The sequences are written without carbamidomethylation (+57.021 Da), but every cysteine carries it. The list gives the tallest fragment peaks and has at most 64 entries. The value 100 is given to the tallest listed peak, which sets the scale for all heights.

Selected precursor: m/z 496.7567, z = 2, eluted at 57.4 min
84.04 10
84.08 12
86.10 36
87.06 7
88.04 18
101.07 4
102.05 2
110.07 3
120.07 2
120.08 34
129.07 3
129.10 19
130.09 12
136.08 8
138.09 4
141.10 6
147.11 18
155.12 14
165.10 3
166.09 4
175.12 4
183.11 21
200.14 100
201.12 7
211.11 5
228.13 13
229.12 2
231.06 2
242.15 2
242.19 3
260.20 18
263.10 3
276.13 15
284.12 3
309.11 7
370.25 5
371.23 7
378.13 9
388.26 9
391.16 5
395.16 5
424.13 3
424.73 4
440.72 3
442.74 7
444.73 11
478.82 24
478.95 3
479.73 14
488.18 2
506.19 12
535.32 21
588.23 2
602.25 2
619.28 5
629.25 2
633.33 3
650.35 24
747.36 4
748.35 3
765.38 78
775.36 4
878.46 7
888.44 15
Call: NLDDFQLK
Probability correct: 99%
PTMs: none
Elemental formula: C44H69N11O15
Monoisotopic mass: 991.4975 Da
Residues whose order the peaks leave open: none
Peak labels:
84.04: Imm-Q-NH3
84.08: Imm-K-NH3
86.10: Imm-L/I
87.06: a1
88.04: Imm-D
101.07: Imm-Q
120.08: Imm-F
129.10: y1-H2O
130.09: y1-NH3
147.11: y1
200.14: a2
201.12: internal LD-CO
211.11: b2-NH3
228.13: b2
229.12: internal LD
231.06: internal DD
242.15: internal QL
242.19: y2-H2O
260.20: y2
263.10: internal DF
276.13: internal FQ
370.25: y3-H2O
371.23: y3-NH3
378.13: internal DDF
388.26: y3
391.16: internal DFQ
506.19: internal DDFQ
535.32: y4
588.23: b5-NH3
633.33: y5-NH3
650.35: y5
747.36: y6-H2O
748.35: y6-NH3
765.38: y6
878.46: y7

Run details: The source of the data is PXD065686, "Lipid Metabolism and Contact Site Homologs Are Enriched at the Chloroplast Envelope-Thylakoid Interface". Sample species: Lathyrus oleraceus. Conditions of this sample: material: chloroplast membrane fraction; extract: sucrose gradient membrane fraction, in-gel tryptic digest. Protein digestion was performed with trypsin. MS used: Orbitrap Eclipse.